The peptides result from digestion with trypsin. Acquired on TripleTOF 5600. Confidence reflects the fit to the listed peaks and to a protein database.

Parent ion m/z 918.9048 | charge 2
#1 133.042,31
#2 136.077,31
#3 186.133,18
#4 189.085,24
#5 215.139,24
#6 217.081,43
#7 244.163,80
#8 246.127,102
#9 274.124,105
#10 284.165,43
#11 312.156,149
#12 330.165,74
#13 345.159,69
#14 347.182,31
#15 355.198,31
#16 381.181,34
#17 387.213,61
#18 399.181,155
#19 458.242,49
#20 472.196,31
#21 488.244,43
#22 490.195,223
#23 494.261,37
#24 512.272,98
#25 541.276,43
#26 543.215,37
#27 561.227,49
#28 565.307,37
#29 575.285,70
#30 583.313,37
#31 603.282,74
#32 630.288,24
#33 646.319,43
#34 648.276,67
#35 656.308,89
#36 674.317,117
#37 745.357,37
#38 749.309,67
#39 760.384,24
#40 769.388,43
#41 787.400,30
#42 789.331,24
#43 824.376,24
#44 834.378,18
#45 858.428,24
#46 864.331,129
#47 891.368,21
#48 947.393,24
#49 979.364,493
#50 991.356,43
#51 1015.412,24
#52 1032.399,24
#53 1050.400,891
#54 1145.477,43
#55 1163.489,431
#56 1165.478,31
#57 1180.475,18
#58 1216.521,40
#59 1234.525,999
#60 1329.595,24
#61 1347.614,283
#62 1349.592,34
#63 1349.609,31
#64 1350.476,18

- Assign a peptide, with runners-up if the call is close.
  DTIC[Carbamidomethyl]IALADDTC[Carbamidomethyl]DEPK 99%

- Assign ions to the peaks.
  y2 +PK 244.163
y4 +DE 488.244
y5 +C[Carbamidomethyl] 648.276
y6 +T 749.309
y7 +D 864.331
y8 +D 979.364
y9 +A 1050.400
y10 +L 1163.489
y11 +A 1234.525
y12 +I 1347.614
b2 +DT 217.081
b3 +I 330.165
b4 +C[Carbamidomethyl] 490.195
b5 +I 603.282
b6 +A 674.317
b7 +L 787.400
b8 +A 858.428
b12 1349.592
y3-H2O 355.198
y9-H2O 1032.399
y10-H2O 1145.477
y11-H2O 1216.521
y12-H2O 1329.595
b3-H2O 312.156
b6-H2O 656.308
b7-H2O 769.388
a2 189.085
a5 575.285
a6 646.319
int(TI) 215.139
int(IC[Carbamidomethyl]-CO) 246.127
int(IC[Carbamidomethyl]) 274.124
int(C[Carbamidomethyl]IA) 345.159
int(IC[Carbamidomethyl]IA) 458.242
imm(C(cam)) 133.042

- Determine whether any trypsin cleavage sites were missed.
  No.